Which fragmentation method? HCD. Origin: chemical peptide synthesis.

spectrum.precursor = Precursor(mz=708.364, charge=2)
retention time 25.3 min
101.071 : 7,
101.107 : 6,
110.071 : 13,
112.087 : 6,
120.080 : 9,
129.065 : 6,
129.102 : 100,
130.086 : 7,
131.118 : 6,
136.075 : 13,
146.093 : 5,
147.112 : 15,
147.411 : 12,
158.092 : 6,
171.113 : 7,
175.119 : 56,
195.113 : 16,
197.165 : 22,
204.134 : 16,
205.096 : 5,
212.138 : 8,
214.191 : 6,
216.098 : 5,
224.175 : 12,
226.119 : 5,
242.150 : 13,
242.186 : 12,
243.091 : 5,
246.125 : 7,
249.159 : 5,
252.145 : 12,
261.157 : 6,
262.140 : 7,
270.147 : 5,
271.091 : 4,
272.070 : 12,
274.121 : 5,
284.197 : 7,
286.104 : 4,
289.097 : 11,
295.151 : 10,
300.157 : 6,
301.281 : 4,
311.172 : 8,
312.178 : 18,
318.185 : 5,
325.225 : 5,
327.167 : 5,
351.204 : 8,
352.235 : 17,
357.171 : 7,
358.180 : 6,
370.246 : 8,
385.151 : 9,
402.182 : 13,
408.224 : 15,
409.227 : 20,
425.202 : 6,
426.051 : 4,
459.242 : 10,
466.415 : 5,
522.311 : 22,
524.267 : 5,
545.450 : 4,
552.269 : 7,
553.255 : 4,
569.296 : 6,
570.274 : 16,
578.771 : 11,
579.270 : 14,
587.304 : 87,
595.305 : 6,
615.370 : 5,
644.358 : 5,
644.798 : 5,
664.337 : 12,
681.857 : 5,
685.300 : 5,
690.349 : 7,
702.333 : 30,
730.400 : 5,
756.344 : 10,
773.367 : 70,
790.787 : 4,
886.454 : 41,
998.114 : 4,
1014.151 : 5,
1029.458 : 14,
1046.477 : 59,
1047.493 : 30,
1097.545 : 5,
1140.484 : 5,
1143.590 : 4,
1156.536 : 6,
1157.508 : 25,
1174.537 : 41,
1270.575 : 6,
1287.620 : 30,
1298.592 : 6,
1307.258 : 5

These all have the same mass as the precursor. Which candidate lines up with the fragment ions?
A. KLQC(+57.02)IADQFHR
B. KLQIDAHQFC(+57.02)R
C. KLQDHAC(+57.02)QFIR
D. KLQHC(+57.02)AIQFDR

Choose A, KLQC(+57.02)IADQFHR. Matched b and y ions stand at 12 for A, 6 for B, 6 for C and 6 for D.

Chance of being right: 99%
Interpreted peaks: Imm-Q at 101.071, a1+ at 101.107, Imm-H at 110.071, Imm-R-NH3 at 112.087, Imm-F at 120.080, y1-NH3+ at 158.092, y1+ at 175.119, a2+ at 214.191, b2-H2O+ at 224.175, internal-LQ at 242.150, b2+ at 242.186, internal-C(+57.02)I-CO at 246.125, internal-C(+57.02)I at 274.121, internal-QC(+57.02) at 289.097, y2-NH3+ at 295.151, internal-IAD at 300.157, y2+ at 312.178, b3-H2O+ at 352.235, b3+ at 370.246, internal-LQC(+57.02) at 402.182, y3+ at 459.242, y4-H2O+ at 569.296, y4-NH3+ at 570.274, y9-H2O++ at 578.771, y9-NH3++ at 579.270, y4+ at 587.304, y5-NH3+ at 685.300, y5+ at 702.333, y6-NH3+ at 756.344, y6+ at 773.367, y7+ at 886.454, y8-NH3+ at 1029.458, y8+ at 1046.477, y9-H2O+ at 1156.536, y9-NH3+ at 1157.508, y9+ at 1174.537, y10-NH3+ at 1270.575, y10+ at 1287.620